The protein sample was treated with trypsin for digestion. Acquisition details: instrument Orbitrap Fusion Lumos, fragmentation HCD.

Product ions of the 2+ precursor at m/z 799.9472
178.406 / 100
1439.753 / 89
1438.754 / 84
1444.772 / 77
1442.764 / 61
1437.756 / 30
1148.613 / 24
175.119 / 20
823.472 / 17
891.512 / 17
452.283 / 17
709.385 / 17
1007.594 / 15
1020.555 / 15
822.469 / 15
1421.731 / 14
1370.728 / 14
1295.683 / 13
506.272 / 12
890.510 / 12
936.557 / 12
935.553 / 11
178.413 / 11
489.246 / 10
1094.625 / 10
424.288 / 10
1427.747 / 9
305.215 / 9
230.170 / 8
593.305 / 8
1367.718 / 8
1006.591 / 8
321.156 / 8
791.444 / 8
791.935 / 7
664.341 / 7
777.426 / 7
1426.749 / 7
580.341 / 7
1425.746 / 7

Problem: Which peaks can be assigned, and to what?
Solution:
y1 +R	175.119
y4 +PAY	506.272
y5 +S	593.305
y6 +A	664.341
y7 +L	777.426
y8 +L	890.510
b1 +(tmtpro)-F	452.283
b2 +Q	580.341
b3 +E	709.385
b4 +L	822.469
b5 +L	935.553
b6 +A	1006.591
y2-NH3	321.156
y4-NH3	489.246
a1	424.288
cleaved tag	305.215
b5 M+1	936.557

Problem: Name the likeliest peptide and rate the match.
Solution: (tmtpro)-FQELLASPAYR
Estimated confidence: 0.99
Lower-ranked matches: none in contention

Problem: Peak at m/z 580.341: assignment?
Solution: m/z 580.341 is due to b2, that is, the first 2 residues (FQ), charge 1+.

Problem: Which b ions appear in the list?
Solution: b1, b2, b3, b4, b5 and b6.

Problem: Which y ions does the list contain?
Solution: y1, y4, y5, y6, y7 and y8.